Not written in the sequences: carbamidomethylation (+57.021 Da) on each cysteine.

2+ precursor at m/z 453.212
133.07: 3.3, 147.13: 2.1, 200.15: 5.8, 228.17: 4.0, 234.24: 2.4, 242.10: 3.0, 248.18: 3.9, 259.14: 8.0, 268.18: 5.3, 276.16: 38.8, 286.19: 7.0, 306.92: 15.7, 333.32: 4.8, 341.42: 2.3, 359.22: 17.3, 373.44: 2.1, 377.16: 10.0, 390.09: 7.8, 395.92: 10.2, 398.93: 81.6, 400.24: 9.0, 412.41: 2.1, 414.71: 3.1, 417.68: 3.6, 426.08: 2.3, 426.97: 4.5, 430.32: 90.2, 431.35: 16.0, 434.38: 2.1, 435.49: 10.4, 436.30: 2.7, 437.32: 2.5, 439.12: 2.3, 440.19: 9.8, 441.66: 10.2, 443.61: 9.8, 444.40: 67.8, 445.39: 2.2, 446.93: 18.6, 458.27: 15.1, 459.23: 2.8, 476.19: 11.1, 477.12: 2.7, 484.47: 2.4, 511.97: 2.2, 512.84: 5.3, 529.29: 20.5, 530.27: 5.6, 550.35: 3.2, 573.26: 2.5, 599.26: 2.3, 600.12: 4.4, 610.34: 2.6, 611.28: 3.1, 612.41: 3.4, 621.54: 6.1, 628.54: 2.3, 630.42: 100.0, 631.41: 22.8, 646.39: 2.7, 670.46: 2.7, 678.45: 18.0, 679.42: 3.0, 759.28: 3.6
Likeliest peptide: DCTVPWK (99%)
Mods: only the fixed ones
Calculated mass: 904.4113 Da
Share of listed intensity explained: 62%
Residues whose order the peaks leave open: none
Identified fragments:
* 147.13 = y1+
* 248.18 = a2+
* 276.16 = b2+
* 306.92 = y5-H2O++
* 333.32 = y2+
* 359.22 = b3-H2O+
* 377.16 = b3+
* 395.92 = y6++
* 430.32 = y3+
* 431.35 = y3+ isotope
* 444.40 = precursor-H2O++
* 458.27 = b4-H2O+
* 459.23 = b4-H2O+ isotope
* 476.19 = b4+
* 477.12 = b4+ isotope
* 529.29 = y4+
* 530.27 = y4+ isotope
* 573.26 = b5+
* 612.41 = y5-H2O+
* 630.42 = y5+
* 631.41 = y5+ isotope
* 759.28 = b6+

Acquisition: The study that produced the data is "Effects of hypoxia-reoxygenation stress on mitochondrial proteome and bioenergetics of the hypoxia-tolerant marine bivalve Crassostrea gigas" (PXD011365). Sample species: Magallana gigas. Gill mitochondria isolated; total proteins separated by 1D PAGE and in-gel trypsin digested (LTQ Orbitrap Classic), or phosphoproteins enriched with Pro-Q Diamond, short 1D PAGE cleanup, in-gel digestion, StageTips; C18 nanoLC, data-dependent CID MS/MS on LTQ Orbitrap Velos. Recorded for this sample: material: gill mitochondria; extract: phosphoprotein-enriched mitochondrial proteins. The protein sample was treated with trypsin for digestion. Fragments were measured at unit resolution, so match them within 0.5 m/z.